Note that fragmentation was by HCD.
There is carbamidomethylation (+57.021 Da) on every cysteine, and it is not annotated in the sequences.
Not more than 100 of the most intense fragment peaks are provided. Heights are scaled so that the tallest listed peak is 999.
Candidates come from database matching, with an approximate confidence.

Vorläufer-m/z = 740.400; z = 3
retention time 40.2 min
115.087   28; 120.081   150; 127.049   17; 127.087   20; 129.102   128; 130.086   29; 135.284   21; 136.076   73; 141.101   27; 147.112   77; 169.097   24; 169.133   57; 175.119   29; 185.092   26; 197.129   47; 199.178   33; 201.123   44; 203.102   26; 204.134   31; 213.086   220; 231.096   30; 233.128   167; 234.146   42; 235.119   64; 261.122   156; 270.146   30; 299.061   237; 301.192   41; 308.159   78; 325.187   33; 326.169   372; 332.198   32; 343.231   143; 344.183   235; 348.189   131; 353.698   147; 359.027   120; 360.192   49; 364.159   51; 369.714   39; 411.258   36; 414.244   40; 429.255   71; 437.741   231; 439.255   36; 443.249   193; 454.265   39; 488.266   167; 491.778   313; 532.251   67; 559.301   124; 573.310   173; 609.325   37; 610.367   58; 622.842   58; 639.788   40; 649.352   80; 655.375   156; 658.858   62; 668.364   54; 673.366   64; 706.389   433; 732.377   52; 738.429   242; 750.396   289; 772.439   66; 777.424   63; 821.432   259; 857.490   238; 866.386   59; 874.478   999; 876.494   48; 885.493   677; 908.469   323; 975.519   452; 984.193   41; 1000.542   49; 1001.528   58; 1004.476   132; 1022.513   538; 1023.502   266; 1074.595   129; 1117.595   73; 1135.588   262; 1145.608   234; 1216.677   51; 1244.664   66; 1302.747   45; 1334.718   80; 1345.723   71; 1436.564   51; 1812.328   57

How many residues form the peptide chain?
20 residues.

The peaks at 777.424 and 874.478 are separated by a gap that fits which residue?
A difference of 97.054 is observed; it matches proline (P), residue mass 97.053.

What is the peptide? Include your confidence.
1. LGSRPVQFPYVTPAPHEPVK (confidence 99%)

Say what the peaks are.
147.112: y1
343.231: y3
609.325: y5
706.389: y6
353.698: y6++
777.424: y7
874.478: y8
437.741: y8++
975.519: y9
488.266: y9++
1074.595: y10
1334.718: y12
414.244: b4
610.367: b6
738.429: b7
369.714: b7++
885.493: b8
443.249: b8++
491.778: b9++
1145.608: b10
573.310: b10++
1244.664: b11
622.842: b11++
1345.723: b12
673.366: b12++
129.102: y1-H2O
130.086: y1-NH3
454.265: y4-H2O
658.858: y12-H2O++
732.377: y13-H2O++
1216.677: a11
141.101: int. PA-CO
169.097: int. PA
169.133: int. PV-CO
197.129: int. PV
201.123: int. VT
233.128: int. PY-CO
235.119: int. PH
261.122: int. PY
270.146: int. TPA
308.159: int. EPV-H2O
325.187: int. PVQ
326.169: int. EPV
360.192: int. PYV
364.159: int. PHE
532.251: int. PAPHE
120.081: immonium F
136.076: immonium Y

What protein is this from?
E3 ubiquitin-protein ligase MGRN1 (MGRN1, O60291), residues 63 to 82.

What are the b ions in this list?
b4, b6, b7, b8, b9, b10, b11 and b12.

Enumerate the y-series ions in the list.
y1, y3, y5, y6, y7, y8, y9, y10 and y12.

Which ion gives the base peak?
m/z 874.478 is assigned as y8, that is, the last 8 residues (PAPHEPVK), charge 1+.